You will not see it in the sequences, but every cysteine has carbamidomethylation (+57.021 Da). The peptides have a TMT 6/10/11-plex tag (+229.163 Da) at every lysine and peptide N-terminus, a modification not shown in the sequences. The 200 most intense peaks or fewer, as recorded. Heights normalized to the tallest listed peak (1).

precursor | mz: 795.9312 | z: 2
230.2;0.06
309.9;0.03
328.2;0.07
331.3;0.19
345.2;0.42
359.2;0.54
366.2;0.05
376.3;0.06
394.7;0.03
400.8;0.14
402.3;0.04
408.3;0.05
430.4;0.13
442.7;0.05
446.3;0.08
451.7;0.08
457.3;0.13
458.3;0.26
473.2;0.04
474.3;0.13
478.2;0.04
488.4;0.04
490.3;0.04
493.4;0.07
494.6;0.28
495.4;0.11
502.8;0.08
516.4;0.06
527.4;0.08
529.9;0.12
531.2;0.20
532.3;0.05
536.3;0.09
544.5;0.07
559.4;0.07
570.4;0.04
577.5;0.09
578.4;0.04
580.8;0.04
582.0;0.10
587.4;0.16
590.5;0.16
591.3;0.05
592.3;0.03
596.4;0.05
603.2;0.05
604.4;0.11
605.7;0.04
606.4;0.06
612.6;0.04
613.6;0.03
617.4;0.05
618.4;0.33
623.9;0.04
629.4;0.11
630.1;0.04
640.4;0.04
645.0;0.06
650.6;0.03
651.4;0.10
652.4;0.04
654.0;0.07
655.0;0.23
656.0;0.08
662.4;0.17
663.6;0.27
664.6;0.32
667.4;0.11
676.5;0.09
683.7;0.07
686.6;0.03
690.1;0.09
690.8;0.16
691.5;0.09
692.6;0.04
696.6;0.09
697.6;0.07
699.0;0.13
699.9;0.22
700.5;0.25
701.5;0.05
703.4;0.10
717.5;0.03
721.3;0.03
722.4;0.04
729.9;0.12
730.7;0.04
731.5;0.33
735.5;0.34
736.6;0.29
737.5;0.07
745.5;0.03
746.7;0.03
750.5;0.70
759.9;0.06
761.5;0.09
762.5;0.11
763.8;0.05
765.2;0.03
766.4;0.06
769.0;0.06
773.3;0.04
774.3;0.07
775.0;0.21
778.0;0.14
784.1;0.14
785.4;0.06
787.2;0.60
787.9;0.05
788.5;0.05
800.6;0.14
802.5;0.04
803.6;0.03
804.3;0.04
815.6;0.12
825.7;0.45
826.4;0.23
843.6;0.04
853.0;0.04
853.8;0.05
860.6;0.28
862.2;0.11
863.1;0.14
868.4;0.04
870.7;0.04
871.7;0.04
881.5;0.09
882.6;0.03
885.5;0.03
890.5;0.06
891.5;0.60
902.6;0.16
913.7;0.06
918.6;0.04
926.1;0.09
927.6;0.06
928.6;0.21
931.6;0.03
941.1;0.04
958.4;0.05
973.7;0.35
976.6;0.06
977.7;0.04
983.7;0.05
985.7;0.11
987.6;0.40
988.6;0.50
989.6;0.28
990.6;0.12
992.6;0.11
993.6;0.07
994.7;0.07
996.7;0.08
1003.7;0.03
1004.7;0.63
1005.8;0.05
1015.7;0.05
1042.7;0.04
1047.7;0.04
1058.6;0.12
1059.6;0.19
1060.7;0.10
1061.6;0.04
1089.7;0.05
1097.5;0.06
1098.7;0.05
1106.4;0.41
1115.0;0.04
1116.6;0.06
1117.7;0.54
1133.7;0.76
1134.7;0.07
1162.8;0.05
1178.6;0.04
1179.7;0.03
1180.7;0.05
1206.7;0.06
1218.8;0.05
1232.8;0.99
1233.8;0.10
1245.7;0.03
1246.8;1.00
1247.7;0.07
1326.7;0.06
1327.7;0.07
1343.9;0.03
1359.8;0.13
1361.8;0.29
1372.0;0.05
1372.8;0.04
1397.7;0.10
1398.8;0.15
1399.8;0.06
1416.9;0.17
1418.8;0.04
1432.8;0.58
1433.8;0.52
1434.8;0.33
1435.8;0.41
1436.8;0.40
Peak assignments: 345.2 y3 +LGR; 474.3 y4 +E; 587.4 y5 +L; 700.5 y6 +L; 860.6 y7 +C; 973.7 y8 +L; 1133.7 y9 +C; 1232.8 y10 +V; 359.2 b1 +E; 458.3 b2 +V; 618.4 b3 +C; 731.5 b4 +L; 891.5 b5 +C; 1004.7 b6 +L; 1117.7 b7 +L; 1246.8 b8 +E; 1359.8 b9 +L; 1416.9 b10 +G; 457.3 y4-NH3; 570.4 y5-NH3; 1398.8 b10-H2O; 331.3 a1; 430.4 a2; 590.5 a3; 787.2 precursor-H2O++; 701.5 y6 isotope; 1005.8 b6 isotope; 1134.7 y9 isotope; 1233.8 y10 isotope; 1247.7 b8 isotope; 1399.8 b10-H2O isotope
ID: EVCLCLLELGR [0.99]
Molecular formula: C65[13C]4H120N17[15N]O20S2
Precursor error: +0.4 ppm
Cleavages seen: 10 of 10
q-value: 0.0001
Protein match: Growth arrest-specific protein 2 (GAS2, O43903)
Species: Homo sapiens

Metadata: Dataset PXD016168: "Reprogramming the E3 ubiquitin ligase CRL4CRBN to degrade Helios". The sample was sourced from Homo sapiens. The sample: run type: fraction series; strain: Jurkat; material: cells; health: T-cell acute lymphoblastic leukemia cell line; time: 4 hours; tmt channels: vehicle (DMSO) x3, ALV1 1 µM, ALV2 1 µM; fraction: 17. Peptides were produced with trypsin as the protease. The mass spectrometer used was Orbitrap Fusion Lumos, with CID as the fragmentation method. Low-resolution MS/MS; allow 0.5 m/z on fragment masses.